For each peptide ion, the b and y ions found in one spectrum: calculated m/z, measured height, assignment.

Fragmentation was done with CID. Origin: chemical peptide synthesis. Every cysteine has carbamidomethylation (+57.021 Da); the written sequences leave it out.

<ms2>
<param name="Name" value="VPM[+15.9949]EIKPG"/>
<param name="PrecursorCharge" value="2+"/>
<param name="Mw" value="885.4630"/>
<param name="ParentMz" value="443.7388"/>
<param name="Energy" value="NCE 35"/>
<MZ>173.092 197.128 301.187 345.678 394.205 406.223 414.271 473.206 543.314 586.291 690.349 714.385 787.402</MZ>
<intensity>10 3 3 9 100 3 3 2 3 5 9 7 3</intensity>
<assignment>"y2" "b2" "y3" "y6 2+" "y7 2+" "b7 2+" "y4" "b4" "y5" "b5" "y6" "b6" "y7"</assignment>
</ms2>

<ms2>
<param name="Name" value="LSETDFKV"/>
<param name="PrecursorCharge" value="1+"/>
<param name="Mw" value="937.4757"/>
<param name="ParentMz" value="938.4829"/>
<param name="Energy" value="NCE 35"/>
<MZ>330.166 393.250 431.214 508.277 546.241 609.324 693.309 738.367 821.404 825.399</MZ>
<intensity>5 53 10 17 45 41 100 20 61 10</intensity>
<assignment>"b3" "y3" "b4" "y4" "b5" "y5" "b6" "y6" "b7" "y7"</assignment>
</ms2>

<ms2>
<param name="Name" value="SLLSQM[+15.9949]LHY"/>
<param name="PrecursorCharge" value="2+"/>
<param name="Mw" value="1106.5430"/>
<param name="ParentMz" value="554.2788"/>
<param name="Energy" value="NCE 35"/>
<MZ>182.081 201.123 314.207 319.140 354.163 397.679 401.239 432.224 454.221 463.742 510.763 529.298 579.260 676.333 707.318 789.417 794.350 907.434 926.476</MZ>
<intensity>62 33 18 8 3 8 8 13 100 64 21 8 10 5 15 5 74 59 74</intensity>
<assignment>"y1" "b2" "b3" "y2" "y5 2+" "y6 2+" "b4" "y3" "y7 2+" "b8 2+" "y8 2+" "b5" "y4" "b6" "y5" "b7" "y6" "y7" "b8"</assignment>
</ms2>

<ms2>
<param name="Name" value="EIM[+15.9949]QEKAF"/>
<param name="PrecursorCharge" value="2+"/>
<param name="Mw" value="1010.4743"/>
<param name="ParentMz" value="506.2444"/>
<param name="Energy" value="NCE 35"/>
<MZ>166.086 237.123 243.134 365.218 385.181 390.169 423.705 441.723 494.261 622.320 647.271 769.355 775.365 846.403</MZ>
<intensity>100 35 6 65 41 4 29 8 29 37 8 25 12 41</intensity>
<assignment>"y1" "y2" "b2" "y3" "y6 2+" "b3" "b7 2+" "y7 2+" "y4" "y5" "b5" "y6" "b6" "b7"</assignment>
</ms2>

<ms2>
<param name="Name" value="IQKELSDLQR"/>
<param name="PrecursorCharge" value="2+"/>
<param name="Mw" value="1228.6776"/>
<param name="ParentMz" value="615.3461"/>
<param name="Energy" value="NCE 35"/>
<MZ>175.119 242.150 303.178 309.664 370.245 416.262 430.727 464.261 494.775 499.287 528.290 531.289 558.804 699.404 731.405 814.430 860.447 927.515 988.542 1055.573</MZ>
<intensity>2 23 2 2 9 34 1 5 100 27 5 13 18 5 50 17 71 3 66 6</intensity>
<assignment>"y1" "b2" "y2" "y5 2+" "b3" "y3" "y7 2+" "b8 2+" "y8 2+" "b4" "b9 2+" "y4" "y9 2+" "b6" "y6" "b7" "y7" "b8" "y8" "b9"</assignment>
</ms2>

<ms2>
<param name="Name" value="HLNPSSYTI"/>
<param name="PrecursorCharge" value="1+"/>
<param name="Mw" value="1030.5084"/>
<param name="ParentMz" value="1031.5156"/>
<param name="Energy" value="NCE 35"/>
<MZ>365.193 396.213 462.246 483.245 549.278 570.277 636.310 667.330 781.373 799.373 894.457 900.421</MZ>
<intensity>19 1 2 5 18 4 12 100 84 88 3 67</intensity>
<assignment>"b3" "y3" "b4" "y4" "b5" "y5" "b6" "y6" "y7" "b7" "y8" "b8"</assignment>
</ms2>